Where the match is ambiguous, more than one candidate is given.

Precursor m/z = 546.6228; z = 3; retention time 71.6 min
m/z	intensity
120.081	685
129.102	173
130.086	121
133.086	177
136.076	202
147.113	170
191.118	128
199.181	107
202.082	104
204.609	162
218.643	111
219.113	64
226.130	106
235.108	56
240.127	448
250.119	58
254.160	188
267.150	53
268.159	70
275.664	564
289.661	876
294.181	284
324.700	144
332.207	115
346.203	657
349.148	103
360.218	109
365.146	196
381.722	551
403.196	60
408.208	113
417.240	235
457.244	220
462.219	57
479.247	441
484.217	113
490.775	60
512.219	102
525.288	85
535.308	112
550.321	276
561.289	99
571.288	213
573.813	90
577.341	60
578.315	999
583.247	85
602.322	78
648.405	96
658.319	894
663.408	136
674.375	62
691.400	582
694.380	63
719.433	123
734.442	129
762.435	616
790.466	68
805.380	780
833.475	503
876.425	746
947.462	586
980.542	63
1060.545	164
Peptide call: [Carbamyl]-AHRAVLAAFSNYFK
Confidence in the match: firm, 99%
Other possibilities: n/a
Chemical formula: C76H112N22O19
Monoisotopic mass: 1636.8474 Da
Matched intensity: 82%
Bonds covered: 11 of 13
Source protein: Zinc finger and BTB domain-containing protein 25 (ZBTB25, P24278)
Position in protein: 37-50
Measured neutral mass: 1636.847 Da
Order not fixed by the main ion series: A1-R3
Explained peaks: 120.081 (imm. F), 129.102 (y1-H2O), 130.086 (y1-NH3), 136.076 (imm. Y), 147.113 (y1), 191.118 (AF-CO internal), 202.082 (SN internal), 204.609 (b3^2+), 219.113 (AF internal), 235.108 (FS internal), 240.127 (b4^2+), 289.661 (b5^2+), 294.181 (y2), 346.203 (b6^2+), 349.148 (FSN internal), 365.146 (SNY internal), 381.722 (b7^2+), 403.196 (y6^2+), 408.208 (b3), 417.240 (b8^2+), 457.244 (y3), 462.219 (b4-NH3), 479.247 (b4), 490.775 (b9^2+), 525.288 (b10-H2O^2+), 550.321 (a5), 561.289 (b5-NH3), 571.288 (y4), 578.315 (b5), 658.319 (y5), 663.408 (a6), 674.375 (b6-NH3), 691.400 (b6), 734.442 (a7), 762.435 (b7), 805.380 (y6), 833.475 (b8), 876.425 (y7), 947.462 (y8), 980.542 (b9), 1060.545 (y9)

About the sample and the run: Sample species: Homo sapiens. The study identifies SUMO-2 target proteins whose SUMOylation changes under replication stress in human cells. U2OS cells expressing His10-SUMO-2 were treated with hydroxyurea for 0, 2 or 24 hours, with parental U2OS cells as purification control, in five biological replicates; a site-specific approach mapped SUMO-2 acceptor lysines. Protease: trypsin. Fragmented using HCD.